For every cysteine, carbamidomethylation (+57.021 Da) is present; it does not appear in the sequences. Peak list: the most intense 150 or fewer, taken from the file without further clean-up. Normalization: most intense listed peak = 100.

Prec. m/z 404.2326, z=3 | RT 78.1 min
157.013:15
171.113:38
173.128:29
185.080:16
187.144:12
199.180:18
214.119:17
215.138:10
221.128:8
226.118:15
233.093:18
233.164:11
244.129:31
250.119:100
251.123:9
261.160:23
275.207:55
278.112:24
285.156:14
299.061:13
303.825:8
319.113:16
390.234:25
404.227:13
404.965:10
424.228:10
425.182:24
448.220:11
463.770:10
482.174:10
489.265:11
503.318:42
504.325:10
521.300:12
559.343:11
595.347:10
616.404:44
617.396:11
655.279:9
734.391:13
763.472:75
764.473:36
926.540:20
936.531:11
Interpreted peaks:
  275.21 y2
  390.23 y3
  503.32 y4
  616.40 y5
  763.47 y6
  926.54 y7
  463.77 y7 2+
  171.11 b2
  285.16 b3
  448.22 b4
  425.18 int NYF
  504.33 y4 13C
  764.47 y6 13C
Peptide matches:
* AVNYFLLDKK | very high
PTMs: none; Elemental formula: C58H91N13O15; Matched intensity: 44%; Bonds covered: 7 of 9; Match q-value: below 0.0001; Observed mass: 1209.676 Da

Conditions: The sample under study is from Aquifex aeolicus. The enzyme used for digestion was trypsin. Which instrument and fragmentation? Q Exactive and HCD.